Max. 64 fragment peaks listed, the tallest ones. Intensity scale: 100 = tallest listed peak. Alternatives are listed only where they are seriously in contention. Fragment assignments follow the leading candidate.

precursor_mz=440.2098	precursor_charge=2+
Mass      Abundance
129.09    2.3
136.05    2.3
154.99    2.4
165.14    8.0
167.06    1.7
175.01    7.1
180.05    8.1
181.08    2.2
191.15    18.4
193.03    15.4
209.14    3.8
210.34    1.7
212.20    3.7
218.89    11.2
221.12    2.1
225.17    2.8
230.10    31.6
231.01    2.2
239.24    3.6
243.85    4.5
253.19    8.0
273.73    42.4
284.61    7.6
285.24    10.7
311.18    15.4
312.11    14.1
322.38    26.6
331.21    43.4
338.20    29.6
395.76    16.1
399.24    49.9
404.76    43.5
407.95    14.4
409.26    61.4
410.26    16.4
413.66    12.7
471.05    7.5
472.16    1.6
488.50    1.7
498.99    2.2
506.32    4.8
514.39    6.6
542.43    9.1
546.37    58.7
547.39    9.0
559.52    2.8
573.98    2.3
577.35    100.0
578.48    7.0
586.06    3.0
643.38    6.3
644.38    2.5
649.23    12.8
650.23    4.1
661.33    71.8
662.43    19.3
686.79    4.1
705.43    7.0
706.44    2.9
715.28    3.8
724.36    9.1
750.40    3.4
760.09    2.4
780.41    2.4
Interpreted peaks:
136.05: immonium Y
175.01: y1
191.15: a2
273.73: y4++
322.38: y5-H2O++
331.21: y5++
338.20: y2
395.76: y6-H2O++
404.76: y6++
409.26: y3
410.26: y3 iso1
546.37: y4
547.39: y4 iso1
643.38: y5-H2O
661.33: y5
662.43: y5 iso1
705.43: b6
706.44: b6 iso1
Likeliest peptide: AFDHAYR (prob. 99%)
PTMs: none; Calculated mass: 878.4035 Da; Precursor mass error: +1.8 ppm; Cleavages seen: 6 of 6; Order not shown by the fragments: none

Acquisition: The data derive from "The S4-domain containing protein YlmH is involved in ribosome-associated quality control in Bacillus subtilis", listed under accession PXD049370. The sample was prepared from Bacillus subtilis subsp. subtilis str. 168. Conditions of this sample: strain: 168; material: cells; medium: LB; extract: anti-FLAG affinity pull-down, in-gel tryptic digest. Enzyme used for proteolysis: trypsin. Analysis was carried out on Q Exactive Plus. Expect fragment mass errors of up to 0.5 m/z.